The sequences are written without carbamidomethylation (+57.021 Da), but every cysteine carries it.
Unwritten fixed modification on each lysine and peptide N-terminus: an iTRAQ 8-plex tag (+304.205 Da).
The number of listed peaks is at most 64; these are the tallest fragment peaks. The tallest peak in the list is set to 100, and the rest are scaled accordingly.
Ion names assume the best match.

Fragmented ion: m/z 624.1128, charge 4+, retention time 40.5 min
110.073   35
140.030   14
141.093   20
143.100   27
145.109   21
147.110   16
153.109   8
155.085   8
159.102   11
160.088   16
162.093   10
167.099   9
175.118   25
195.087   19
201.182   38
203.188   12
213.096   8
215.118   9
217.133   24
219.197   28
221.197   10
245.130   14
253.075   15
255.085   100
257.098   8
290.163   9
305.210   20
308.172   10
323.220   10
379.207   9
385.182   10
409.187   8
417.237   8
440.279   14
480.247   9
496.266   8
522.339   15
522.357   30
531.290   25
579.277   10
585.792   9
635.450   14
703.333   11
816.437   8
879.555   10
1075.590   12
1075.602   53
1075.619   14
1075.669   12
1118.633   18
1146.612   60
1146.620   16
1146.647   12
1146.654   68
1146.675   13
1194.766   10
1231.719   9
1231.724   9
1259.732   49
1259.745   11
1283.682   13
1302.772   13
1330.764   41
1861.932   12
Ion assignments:
1075.602 b_7
1259.732 b_9
1330.764 b_10
522.357 y_2
440.279 y_5²⁺
635.450 y_3
1146.675 y_8-NH3
1302.772 a_10
1146.647 b_8
879.555 y_5
1231.724 a_9
417.237 b_5²⁺
816.437 b_5-NH3
Best match: GSRVEIEAIAVQGPFIKA, probable
Modifications: only the fixed ones; Monoisotopic mass: 2492.4576 Da; Error: -14.2 ppm; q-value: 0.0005; Protein match: 2-iminobutanoate/2-iminopropanoate deaminase (Rida, P52760); Observed mass: 2492.422 Da

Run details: Organism(s): Mus musculus. Experimental condition: material: cultured fibroblast cells; time: 24 h treatment; medium: DMEM with 10% fetal bovine serum; mixed in run: normal NIH-3T3 and Ras-transformed NIH-3T3 cells treated with vehicle (DMSO), geldanamycin, PU-H71 or pochoxime A. Protease for the digest: trypsin. Analysis was carried out on TripleTOF 5600.